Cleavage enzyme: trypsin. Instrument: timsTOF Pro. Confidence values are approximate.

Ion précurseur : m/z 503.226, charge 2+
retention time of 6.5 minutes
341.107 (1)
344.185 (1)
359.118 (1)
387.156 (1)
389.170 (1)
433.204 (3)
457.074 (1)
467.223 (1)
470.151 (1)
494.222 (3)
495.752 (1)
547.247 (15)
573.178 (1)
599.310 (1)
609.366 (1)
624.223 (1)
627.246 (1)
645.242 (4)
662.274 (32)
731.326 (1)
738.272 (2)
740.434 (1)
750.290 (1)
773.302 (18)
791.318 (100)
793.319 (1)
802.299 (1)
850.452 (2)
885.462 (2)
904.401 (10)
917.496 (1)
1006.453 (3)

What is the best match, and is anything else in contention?
TLEDNEER
Confidence: 99%

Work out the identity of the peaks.
* 341.107 = int(EDN-18)
* 344.185 = b3
* 359.118 = int(EDN)
* 387.156 = y6-18^2
* 433.204 = y3
* 494.222 = precursor-18^2
* 547.247 = y4
* 645.242 = y5-17
* 662.274 = y5
* 773.302 = y6-18
* 791.318 = y6
* 904.401 = y7

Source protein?
Glutamate decarboxylase 2 (Gad2, P48320), residues 515 to 522.

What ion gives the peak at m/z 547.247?
Peak at m/z 547.247, assigned y4: the last 4 residues (NEER), charge 1+.

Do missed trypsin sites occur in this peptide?
None were missed.

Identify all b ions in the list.
b3.